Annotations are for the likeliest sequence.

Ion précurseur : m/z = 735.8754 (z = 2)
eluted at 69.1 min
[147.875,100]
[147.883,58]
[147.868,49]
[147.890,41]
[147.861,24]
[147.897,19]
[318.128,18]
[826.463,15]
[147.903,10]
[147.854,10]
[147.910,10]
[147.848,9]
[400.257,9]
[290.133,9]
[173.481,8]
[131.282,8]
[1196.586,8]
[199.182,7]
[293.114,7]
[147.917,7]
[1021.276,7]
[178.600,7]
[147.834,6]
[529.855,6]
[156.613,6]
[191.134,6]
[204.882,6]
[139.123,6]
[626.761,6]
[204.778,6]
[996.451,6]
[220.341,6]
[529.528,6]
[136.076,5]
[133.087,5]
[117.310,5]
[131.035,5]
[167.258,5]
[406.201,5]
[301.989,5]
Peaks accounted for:
400.26	y4
826.46	y8
318.13	b2 +MW
290.13	a2
Putative peptide: MWVNNPELSPVGK
Confidence: probable, 90%
Formula: C66H103N17O19S
Error: +1.7 ppm
Intensity explained: 9%
Backbone bonds with an ion: 3 of 12
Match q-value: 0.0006
From protein: Periplasmic [NiFe] hydrogenase large subunit (hysA, Q72AS3)
Organism: Nitratidesulfovibrio vulgaris
Neutral mass: 1469.736 Da
Residues whose order the peaks leave open: M1-W2, V3-N5, P6-S9, P10-K13

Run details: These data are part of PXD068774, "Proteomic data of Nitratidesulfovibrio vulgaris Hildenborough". Sample source (organism): Nitratidesulfovibrio vulgaris str. Hildenborough. Recorded for this sample: strain: Hildenborough DSM 644; material: whole cell pellet; treatment: no sulfamethoxazole; dose: 0 µM; medium: hydrogen, acetate, sulfate; time: day 31, late stationary phase; extract: tryptic digest of crude extract. The protease used was trypsin. Fragmentation: HCD; instrument: Orbitrap Fusion.